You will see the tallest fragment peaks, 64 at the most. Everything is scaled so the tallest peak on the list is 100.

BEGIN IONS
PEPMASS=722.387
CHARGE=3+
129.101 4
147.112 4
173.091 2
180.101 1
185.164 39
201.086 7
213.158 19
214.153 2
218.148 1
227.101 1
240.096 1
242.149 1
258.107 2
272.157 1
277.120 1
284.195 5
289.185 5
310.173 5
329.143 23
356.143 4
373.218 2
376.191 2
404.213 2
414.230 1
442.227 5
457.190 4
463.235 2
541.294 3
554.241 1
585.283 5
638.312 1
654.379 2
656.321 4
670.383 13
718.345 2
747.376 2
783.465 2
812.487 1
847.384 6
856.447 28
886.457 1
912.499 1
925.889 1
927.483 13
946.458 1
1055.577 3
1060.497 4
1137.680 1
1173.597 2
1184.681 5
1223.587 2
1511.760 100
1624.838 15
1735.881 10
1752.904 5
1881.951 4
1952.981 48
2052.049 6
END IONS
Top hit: IVAEQLPEETKAPQNLDAAK [99%]
Modifications: none | Intensity explained: 87% | Backbone bonds with an ion: 13 of 19 | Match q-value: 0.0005
Fragment matches: 129.10: y1-H2O; 147.11: y1; 173.09: int. AE-CO; 185.16: a2; 201.09: int. AE; 213.16: b2; 214.15: int. QL-CO; 218.15: y2; 227.10: int. PE; 240.10: int. EQ-H2O; 242.15: int. QL; 258.11: int. EQ; 272.16: y3-NH3; 284.20: b3; 289.19: y3; 329.14: int. AEQ; 356.14: int. PEE; 404.21: y4; 442.23: int. AEQL; 457.19: int. PEET; 541.29: b5; 585.28: int. PEETK; 654.38: b6; 656.32: int. PEETKA; 747.38: y14-H2O++; 856.45: y8; 927.48: y9; 1055.58: y10; 1511.76: y14; 1624.84: y15; 1735.88: y16-NH3; 1752.90: y16; 1881.95: y17; 1952.98: y18; 2052.05: y19

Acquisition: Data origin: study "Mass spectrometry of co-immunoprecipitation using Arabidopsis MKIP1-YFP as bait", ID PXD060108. Organism(s): Arabidopsis thaliana. Sample details: strain: Col-0; extract: anti-YFP co-immunoprecipitate. Proteolytic enzyme: trypsin. The experiment used Q Exactive as its mass spectrometer. The software merged each recognised isotope cluster into one peak at charge 1.